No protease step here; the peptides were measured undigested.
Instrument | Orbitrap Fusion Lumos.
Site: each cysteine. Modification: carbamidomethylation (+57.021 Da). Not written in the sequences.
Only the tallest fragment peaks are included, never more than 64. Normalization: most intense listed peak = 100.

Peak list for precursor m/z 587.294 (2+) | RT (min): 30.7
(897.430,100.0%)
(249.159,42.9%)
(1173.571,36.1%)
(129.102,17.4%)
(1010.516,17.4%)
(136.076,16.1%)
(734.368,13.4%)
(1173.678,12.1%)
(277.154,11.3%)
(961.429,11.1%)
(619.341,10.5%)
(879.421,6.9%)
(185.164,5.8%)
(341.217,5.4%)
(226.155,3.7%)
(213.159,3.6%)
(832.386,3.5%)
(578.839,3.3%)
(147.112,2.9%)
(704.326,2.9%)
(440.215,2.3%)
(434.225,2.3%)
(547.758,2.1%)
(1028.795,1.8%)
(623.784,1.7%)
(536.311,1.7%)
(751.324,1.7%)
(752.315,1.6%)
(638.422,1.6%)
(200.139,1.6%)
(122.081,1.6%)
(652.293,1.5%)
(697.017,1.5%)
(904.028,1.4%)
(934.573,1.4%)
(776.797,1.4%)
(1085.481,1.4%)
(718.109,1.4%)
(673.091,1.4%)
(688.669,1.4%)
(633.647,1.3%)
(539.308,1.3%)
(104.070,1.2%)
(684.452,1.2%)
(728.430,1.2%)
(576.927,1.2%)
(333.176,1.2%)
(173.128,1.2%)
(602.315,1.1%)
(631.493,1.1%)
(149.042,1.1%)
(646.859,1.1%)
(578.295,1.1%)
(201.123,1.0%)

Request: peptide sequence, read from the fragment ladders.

The uncharged mass of the precursor at m/z 587.294 (2+) is 1172.573 Da.

y ladder from the C-terminus, baseline water + proton = 19.018:
y1 147.112: +128.094 = K
y? 333.176: +186.064 = possibly W, or A + D, or E + G
y? 434.225: +101.049 = T
y? 619.341: +185.116 = possibly G + K
y? 734.368: +115.027 = D
y? 897.430: +163.062 = Y
y? 1010.516: +113.086 = L/I
Intact peptide (MH+) less the final y ion: 163.06 = Y

b ions in order from the N-terminus, measured from a proton (1.007):
b2 277.154: +276.147 = possibly L/I + Y
b3 440.215: +163.061 = Y

Sequence with mass gaps: YLYD[185.116 Da]T[186.064 Da]K. Mass does not tell L from I, so L stands for either.

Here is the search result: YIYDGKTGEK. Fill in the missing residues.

The gap of 185.116 is GK, calculated 185.116.
The gap of 186.064 is GE, calculated 186.064.
Its calculated mass is 1172.571 Da, and the precursor gives 1172.573.

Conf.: 0.99
Peak labels:
147.11  y1
333.18  y3
434.23  y4
619.34  y6
734.37  y7
897.43  y8
1010.52  y9
277.15  b2
440.22  b3
129.10  y1-H2O
602.32  y6-NH3
879.42  y8-H2O
249.16  a2
578.30  precursor-H2O^2
1173.57  precursor
136.08  immonium Y